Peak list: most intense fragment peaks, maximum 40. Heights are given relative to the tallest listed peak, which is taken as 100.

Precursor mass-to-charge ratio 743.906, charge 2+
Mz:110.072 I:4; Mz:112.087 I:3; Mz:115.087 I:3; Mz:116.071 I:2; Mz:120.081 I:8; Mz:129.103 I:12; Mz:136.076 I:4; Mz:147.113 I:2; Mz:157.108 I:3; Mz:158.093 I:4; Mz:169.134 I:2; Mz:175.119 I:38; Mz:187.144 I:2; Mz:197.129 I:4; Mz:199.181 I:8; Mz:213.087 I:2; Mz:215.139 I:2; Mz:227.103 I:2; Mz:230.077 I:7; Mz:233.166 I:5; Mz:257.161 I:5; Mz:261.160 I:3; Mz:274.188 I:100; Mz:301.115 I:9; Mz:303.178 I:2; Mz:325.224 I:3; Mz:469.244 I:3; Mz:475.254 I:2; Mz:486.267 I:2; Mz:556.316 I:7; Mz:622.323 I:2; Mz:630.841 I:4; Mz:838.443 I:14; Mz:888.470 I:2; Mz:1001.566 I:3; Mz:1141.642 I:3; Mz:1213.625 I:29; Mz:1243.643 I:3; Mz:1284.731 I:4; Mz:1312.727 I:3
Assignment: FLDQREVLPDVR [very strong, 99%]
Theoretical neutral mass: 1485.7940 Da | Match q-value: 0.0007 | Protein: Small ribosomal subunit protein uS7 (rpsG, A0A0K2G9L3) | Position in protein: 6-17 | Protein's organism: Nitrospira moscoviensis | Measured neutral mass: 1485.797 Da | Residues whose order the peaks leave open: F1-L2, Q4-L8, P9-D10
Fragment matches:
112.087 imm(R-NH3)
120.081 imm(F)
157.108 y1-H2O
158.093 y1-NH3
175.119 y1
213.087 int PD
233.166 a2
257.161 y2-NH3
261.160 b2
274.188 y2
469.244 y4-NH3
486.267 y4
556.316 y9++
1213.625 b10

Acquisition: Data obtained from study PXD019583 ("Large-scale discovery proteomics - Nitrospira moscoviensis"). The sample originates from Nitrospira moscoviensis. Protein cleavage by trypsin. The instrument was Q Exactive.